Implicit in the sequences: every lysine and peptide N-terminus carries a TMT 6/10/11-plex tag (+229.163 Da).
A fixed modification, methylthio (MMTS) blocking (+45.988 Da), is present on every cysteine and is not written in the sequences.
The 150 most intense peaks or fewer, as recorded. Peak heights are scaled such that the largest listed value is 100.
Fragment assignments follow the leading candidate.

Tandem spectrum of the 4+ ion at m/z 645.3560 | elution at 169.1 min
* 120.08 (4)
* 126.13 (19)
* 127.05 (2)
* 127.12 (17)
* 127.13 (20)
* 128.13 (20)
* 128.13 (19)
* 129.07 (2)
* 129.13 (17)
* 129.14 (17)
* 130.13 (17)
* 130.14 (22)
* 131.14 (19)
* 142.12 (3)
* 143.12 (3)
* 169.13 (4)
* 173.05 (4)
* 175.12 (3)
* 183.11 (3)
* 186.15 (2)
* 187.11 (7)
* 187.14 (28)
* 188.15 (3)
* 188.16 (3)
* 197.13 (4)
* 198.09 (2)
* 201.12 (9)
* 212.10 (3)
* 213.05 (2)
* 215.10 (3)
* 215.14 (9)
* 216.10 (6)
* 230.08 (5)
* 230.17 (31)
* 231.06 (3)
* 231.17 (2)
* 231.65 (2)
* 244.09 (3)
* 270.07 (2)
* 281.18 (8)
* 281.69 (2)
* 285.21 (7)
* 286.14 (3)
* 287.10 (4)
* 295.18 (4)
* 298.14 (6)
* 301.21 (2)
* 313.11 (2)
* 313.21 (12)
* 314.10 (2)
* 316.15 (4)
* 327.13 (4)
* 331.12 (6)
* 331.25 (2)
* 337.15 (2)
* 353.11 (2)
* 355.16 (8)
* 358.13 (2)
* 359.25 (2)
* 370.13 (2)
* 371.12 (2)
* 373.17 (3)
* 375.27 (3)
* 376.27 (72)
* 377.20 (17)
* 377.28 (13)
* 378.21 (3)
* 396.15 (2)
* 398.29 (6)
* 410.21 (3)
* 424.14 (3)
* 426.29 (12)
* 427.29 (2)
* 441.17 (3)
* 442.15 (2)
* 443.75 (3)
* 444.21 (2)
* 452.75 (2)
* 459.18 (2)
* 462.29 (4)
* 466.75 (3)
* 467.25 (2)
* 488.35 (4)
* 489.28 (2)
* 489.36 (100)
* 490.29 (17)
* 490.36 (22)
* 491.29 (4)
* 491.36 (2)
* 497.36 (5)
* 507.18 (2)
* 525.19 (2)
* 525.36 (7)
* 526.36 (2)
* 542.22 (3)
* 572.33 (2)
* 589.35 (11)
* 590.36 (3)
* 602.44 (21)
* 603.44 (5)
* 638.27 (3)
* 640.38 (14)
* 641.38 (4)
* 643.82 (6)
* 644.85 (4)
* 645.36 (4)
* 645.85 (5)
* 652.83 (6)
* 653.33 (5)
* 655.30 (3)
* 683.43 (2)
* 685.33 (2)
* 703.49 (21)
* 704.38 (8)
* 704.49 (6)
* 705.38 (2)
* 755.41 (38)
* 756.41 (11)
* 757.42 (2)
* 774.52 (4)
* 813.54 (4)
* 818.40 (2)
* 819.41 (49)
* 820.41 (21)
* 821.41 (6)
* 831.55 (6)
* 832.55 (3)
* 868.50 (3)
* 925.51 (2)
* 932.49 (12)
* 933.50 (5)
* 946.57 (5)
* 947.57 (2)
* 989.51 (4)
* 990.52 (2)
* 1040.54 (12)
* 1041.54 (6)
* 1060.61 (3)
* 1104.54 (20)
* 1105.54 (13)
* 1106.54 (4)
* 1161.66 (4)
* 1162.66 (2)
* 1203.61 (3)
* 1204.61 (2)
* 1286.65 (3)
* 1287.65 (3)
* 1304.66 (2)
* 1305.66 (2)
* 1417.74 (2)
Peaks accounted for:
| m/z | ion |
|---|---|
| 376.27 | y1 |
| 489.36 | y2 |
| 602.44 | y3 |
| 703.49 | y4 |
| 774.52 | y5 |
| 831.55 | y6 |
| 946.57 | y7 |
| 1060.61 | y8 |
| 1161.66 | y9 |
| 377.20 | b1 |
| 490.29 | b2 |
| 589.35 | b3 |
| 704.38 | b4 |
| 819.41 | b5 |
| 932.49 | b6 |
| 989.51 | b7 |
| 1104.54 | b8 |
| 1203.61 | b9 |
| 1304.66 | b10 |
| 1417.74 | b11 |
| 359.25 | y1-NH3 |
| 813.54 | y6-H2O |
| 572.33 | y9-H2O++ |
| 426.29 | b2-CH4SO |
| 525.36 | b3-CH4SO |
| 640.38 | b4-CH4SO |
| 755.41 | b5-CH4SO |
| 868.50 | b6-CH4SO |
| 925.51 | b7-CH4SO |
| 1040.54 | b8-CH4SO |
| 1286.65 | b10-H2O |
| 462.29 | a2 |
| 645.36 | parent++++ |
| 129.07 | internal GA |
| 173.05 | internal GD |
| 183.11 | internal VT-H2O |
| 187.11 | internal VD-CO |
| 187.14 | internal TI-CO |
| 197.13 | internal TI-H2O |
| 198.09 | internal TN-H2O |
| 201.12 | internal VT |
| 215.10 | internal VD |
| 215.14 | internal TI |
| 216.10 | internal TN |
| 230.08 | internal ND |
| 231.06 | internal DD |
| 244.09 | internal DGA |
| 286.14 | internal DIG |
| 287.10 | internal NDG |
| 298.14 | internal DVT-H2O |
| 313.11 | internal TND-H2O |
| 316.15 | internal DVT |
| 331.12 | internal TND |
| 358.13 | internal NDGA |
| 373.17 | internal GDVT |
| 444.21 | internal ITND |
| 230.17 | intact tag |
| 126.13 | reporter ion |
| 127.12 | reporter ion |
| 127.13 | reporter ion |
| 128.13 | reporter ion |
| 128.13 | reporter ion |
| 129.13 | reporter ion |
| 129.14 | reporter ion |
| 130.13 | reporter ion |
| 130.14 | reporter ion |
| 131.14 | reporter ion |
| 188.15 | internal TI-CO isotope |
| 231.17 | intact tag isotope |
| 377.28 | y1 isotope |
| 378.21 | b1 isotope |
| 427.29 | b2-CH4SO isotope |
| 490.36 | y2 isotope |
| 491.29 | b2 isotope |
| 491.36 | y2 2nd isotope |
| 526.36 | b3-CH4SO isotope |
| 590.36 | b3 isotope |
| 603.44 | y3 isotope |
| 641.38 | b4-CH4SO isotope |
| 704.49 | y4 isotope |
| 705.38 | b4 isotope |
| 756.41 | b5-CH4SO isotope |
| 757.42 | b5-CH4SO 2nd isotope |
| 820.41 | b5 isotope |
| 821.41 | b5 2nd isotope |
| 832.55 | y6 isotope |
| 933.50 | b6 isotope |
| 947.57 | y7 isotope |
| 990.52 | b7 isotope |
| 1041.54 | b8-CH4SO isotope |
| 1105.54 | b8 isotope |
| 1106.54 | b8 2nd isotope |
| 1162.66 | y9 isotope |
| 1204.61 | b9 isotope |
| 1287.65 | b10-H2O isotope |
| 1305.66 | b10 isotope |
Putative IDs:
  M(ox)LVDDIGDVTITNDGATILK (99%)
PTMs: oxidation on M1 | Formula: C106[13C]8H194N24[15N]2O38S | Precursor error: -1.1 ppm | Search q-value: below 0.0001 | Measured neutral mass: 2577.395 Da | Order not shown by the fragments: none

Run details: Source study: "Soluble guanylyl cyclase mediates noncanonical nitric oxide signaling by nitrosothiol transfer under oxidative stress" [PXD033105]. Species in the dataset: Mus musculus and Rattus norvegicus. Digestion: trypsin. MS instrument: Q Exactive HF.